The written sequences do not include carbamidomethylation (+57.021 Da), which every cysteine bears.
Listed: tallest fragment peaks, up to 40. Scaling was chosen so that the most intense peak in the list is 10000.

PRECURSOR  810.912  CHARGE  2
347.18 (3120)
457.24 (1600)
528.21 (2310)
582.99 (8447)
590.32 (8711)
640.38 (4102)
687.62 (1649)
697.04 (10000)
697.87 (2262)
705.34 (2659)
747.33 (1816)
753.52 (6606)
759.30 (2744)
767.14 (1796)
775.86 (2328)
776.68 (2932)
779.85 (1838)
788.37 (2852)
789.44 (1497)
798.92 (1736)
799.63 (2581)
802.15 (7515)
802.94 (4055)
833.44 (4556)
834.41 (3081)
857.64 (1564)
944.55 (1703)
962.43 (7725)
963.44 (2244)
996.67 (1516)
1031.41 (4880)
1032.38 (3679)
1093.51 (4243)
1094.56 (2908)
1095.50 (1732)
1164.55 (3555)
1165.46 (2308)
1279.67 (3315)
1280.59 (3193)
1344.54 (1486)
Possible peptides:
- DILDAMEKDSGVSLK | 99%
PTMs: none
Molecular formula: C68H117N17O26S
Calculated monoisotopic mass: 1619.8076 Da
Intensity explained: 78%
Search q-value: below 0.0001
Taxon: Eubacterium limosum
Precursor neutral mass: 1619.809 Da
Order not fixed by the main ion series: S10-V12, S13-K15
Fragment annotation: y3 (347.18), y6 (590.32), y7 (705.34), y8 (833.44), y9 (962.43), y10 (1093.51), y11 (1164.55), y11++ (582.99), y12 (1279.67), y12++ (640.38), y13++ (697.04), y14++ (753.52), b4 (457.24), b5 (528.21), b7 (788.37), b9 (1031.41), y9-H2O (944.55), b13-NH3 (1344.54), prec-H2O++ (802.15), b7 iso1 (789.44), y8 iso1 (834.41), y9 iso1 (963.44), b9 iso1 (1032.38), y10 iso1 (1094.56), y11 iso1 (1165.46), y12 iso1 (1280.59)

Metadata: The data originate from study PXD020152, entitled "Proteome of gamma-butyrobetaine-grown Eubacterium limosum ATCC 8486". Material from Eubacterium limosum was analysed. Proteome of Eubacterium limosum grown on gamma-butyrobetaine to identify enzymes for its demethylation. Four biological replicate cultures were analyzed; comparison to lactate-grown cells comes from earlier datasets. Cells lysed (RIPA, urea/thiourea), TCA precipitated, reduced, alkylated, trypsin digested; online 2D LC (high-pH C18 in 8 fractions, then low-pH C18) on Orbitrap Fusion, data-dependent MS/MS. Recorded for this sample: strain: ATCC 8486; genome: CP019962.1; material: cells; treatment: gamma-butyrobetaine as growth substrate; dose: 50 mM; medium: defined anaerobic low salt medium. The peptides come from proteins digested with trypsin. The experiment used Orbitrap Fusion as its mass spectrometer. The fragment scans are low resolution (about ±0.5 m/z).